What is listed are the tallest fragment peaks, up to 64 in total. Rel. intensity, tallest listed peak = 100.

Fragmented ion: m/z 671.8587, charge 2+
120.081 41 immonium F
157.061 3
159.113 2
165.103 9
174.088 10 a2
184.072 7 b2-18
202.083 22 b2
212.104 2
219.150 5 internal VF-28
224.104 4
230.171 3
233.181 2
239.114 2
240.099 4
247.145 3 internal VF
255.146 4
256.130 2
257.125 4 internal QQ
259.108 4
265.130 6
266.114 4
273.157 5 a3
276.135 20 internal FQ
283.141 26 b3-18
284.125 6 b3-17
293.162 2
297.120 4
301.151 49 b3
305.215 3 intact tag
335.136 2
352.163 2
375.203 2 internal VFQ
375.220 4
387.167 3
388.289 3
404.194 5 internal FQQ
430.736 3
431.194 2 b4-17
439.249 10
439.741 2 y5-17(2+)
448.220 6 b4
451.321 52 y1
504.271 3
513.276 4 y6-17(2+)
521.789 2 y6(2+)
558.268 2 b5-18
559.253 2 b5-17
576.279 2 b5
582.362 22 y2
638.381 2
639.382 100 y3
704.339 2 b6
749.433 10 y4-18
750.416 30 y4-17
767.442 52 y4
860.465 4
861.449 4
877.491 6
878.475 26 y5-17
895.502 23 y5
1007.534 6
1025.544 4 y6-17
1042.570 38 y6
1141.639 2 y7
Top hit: NSVFQQGMK(tmtpro) (99%)
Mods: a TMTpro tag on K9
Calculated mass: 1341.7036 Da
Cleavages seen: 7 of 8
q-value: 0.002
Order taken from the database: N1-S2

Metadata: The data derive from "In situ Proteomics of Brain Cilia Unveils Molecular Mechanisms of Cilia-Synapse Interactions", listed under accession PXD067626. The sample analysed here came from Mus musculus. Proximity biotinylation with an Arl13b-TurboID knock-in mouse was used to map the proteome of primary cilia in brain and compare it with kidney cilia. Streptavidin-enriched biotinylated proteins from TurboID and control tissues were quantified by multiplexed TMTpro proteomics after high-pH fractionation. Recorded for this sample: extract: streptavidin-enriched biotinylated proteins; fraction: fraction 6. Proteolytic enzyme: trypsin. Peptide fragmentation: HCD.